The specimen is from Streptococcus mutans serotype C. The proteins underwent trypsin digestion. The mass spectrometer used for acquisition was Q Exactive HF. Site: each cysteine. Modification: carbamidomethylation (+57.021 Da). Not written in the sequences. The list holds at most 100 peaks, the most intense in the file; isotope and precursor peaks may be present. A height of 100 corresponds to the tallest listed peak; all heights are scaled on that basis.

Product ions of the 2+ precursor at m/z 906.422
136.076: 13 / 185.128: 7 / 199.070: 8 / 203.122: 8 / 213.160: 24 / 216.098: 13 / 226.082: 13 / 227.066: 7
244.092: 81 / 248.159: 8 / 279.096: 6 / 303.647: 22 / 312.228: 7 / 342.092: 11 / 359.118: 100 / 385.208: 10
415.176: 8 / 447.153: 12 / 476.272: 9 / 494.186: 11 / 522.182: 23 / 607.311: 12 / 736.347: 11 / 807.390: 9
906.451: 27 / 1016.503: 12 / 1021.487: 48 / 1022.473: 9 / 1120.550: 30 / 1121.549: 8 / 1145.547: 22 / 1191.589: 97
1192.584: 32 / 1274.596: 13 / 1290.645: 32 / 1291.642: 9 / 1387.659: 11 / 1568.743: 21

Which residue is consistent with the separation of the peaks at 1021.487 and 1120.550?
Here the gap is 99.063, a match for valine (V) with its residue mass of 99.068.

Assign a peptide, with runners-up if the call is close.
NEDYVAVDVAEMDITK
Reliability: 99%

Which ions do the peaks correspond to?
* 248.159 = y_2
* 476.272 = y_4
* 607.311 = y_5
* 736.347 = y_6
* 807.390 = y_7
* 1021.487 = y_9
* 1120.550 = y_10
* 1191.589 = y_11
* 1290.645 = y_12
* 1568.743 = y_14
* 244.092 = b_2
* 359.118 = b_3
* 522.182 = b_4
* 226.082 = b_2-H2O
* 227.066 = b_2-NH3
* 342.092 = b_3-NH3
* 216.098 = a_2
* 494.186 = a_4
* 279.096 = internal DY
* 385.208 = internal VAVD
* 447.153 = internal AEMD
* 136.076 = immonium Y
* 1121.549 = y_10 13C
* 1192.584 = y_11 13C
* 1291.642 = y_12 13C
Further peaks fit a co-eluting peptide: VLVILEEGNQAAELSAR, charge 2, m/z 906.50; its peaks: b_2 213.160, b_3 312.228, y_10 1016.503, y_11 1145.547, y_12 1274.596